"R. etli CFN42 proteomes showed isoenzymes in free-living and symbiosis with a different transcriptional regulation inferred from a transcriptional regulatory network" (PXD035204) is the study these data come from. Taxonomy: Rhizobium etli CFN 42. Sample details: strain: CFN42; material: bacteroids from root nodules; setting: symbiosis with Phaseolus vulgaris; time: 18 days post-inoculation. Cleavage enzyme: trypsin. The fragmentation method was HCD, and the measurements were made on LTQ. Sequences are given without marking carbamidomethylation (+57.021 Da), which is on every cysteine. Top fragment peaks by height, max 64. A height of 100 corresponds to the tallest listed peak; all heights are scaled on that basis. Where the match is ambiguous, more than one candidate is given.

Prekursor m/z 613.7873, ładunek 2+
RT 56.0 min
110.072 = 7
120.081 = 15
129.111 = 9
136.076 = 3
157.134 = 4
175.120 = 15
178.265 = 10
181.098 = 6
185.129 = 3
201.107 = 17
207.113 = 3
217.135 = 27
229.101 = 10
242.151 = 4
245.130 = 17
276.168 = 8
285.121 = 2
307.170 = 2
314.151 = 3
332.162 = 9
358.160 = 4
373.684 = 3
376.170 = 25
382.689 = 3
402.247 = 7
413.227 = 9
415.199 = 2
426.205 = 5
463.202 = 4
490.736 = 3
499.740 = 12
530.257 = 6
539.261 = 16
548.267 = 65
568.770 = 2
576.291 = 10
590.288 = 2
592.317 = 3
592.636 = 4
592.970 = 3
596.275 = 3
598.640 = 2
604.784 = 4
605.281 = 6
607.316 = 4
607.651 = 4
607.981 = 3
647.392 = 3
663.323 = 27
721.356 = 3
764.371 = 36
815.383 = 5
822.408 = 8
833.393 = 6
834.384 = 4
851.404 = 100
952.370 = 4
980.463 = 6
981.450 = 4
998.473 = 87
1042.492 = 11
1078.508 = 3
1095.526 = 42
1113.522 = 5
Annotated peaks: {"175.120": "y1 +R", "276.168": "y2 +T", "413.227": "y3 +H", "576.291": "y4 +Y", "663.323": "y5 +S", "332.162": "y5^2", "764.371": "y6 +T", "382.689": "y6^2", "851.404": "y7 +S", "426.205": "y7^2", "998.473": "y8 +F", "499.740": "y8^2", "1095.526": "y9 +P", "548.267": "y9^2", "229.101": "b2 +MP", "376.170": "b3 +F", "463.202": "b4 +S", "373.684": "y6-H2O^2", "833.393": "y7-H2O", "834.384": "y7-NH3", "980.463": "y8-H2O", "981.450": "y8-NH3", "490.736": "y8-H2O^2", "1078.508": "y9-NH3", "539.261": "y9-H2O^2", "358.160": "b3-H2O", "201.107": "a2", "604.784": "parent-H2O^2", "217.135": "internal PF-CO", "245.130": "internal PF", "110.072": "imm H", "120.081": "imm F", "136.076": "imm Y"}
Plausible peptides:
1) MPFSTSYHTR (confidence 99%)
PTMs: none
Molecular formula: C54H79N15O16S
Monoisotopic mass: 1225.5550 Da
Error: +4.1 ppm
Explained intensity: 81%
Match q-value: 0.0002
From protein: Probable glycosyltransferase protein (RHE_CH03105, Q2K5L5)
Location: 121-130
Order not fixed by the main ion series: none